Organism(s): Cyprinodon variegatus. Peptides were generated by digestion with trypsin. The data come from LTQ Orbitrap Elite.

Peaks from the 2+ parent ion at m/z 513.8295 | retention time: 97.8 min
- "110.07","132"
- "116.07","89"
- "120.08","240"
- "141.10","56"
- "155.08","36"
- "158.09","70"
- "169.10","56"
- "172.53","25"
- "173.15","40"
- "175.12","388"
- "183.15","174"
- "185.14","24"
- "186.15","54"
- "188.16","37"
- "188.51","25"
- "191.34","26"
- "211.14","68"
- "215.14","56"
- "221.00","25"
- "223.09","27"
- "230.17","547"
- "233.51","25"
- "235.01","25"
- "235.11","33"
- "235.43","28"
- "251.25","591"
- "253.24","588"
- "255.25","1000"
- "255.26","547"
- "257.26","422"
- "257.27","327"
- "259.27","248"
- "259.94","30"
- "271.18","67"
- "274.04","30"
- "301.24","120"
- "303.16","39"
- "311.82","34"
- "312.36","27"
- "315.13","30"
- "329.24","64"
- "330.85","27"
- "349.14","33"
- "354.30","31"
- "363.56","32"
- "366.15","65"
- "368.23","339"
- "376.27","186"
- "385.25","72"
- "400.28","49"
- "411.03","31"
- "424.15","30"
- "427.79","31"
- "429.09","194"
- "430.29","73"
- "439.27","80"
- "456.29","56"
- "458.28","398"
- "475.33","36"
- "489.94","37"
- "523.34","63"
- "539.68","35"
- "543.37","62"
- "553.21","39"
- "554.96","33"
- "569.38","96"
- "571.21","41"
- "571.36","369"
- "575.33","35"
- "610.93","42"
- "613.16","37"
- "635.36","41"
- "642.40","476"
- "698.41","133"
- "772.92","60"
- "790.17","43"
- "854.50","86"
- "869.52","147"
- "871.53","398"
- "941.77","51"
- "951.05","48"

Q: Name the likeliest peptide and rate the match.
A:
* (tmt)-VELAPLR (95%)

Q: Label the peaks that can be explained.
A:
175.12 y1
385.25 y3
456.29 y4
569.38 y5
698.41 y6
329.24 b1
458.28 b2
571.36 b3
642.40 b4
158.09 y1-NH3
271.18 y2-NH3
368.23 y3-NH3
439.27 y4-NH3
301.24 a1
430.29 a2
543.37 a3
230.17 whole tag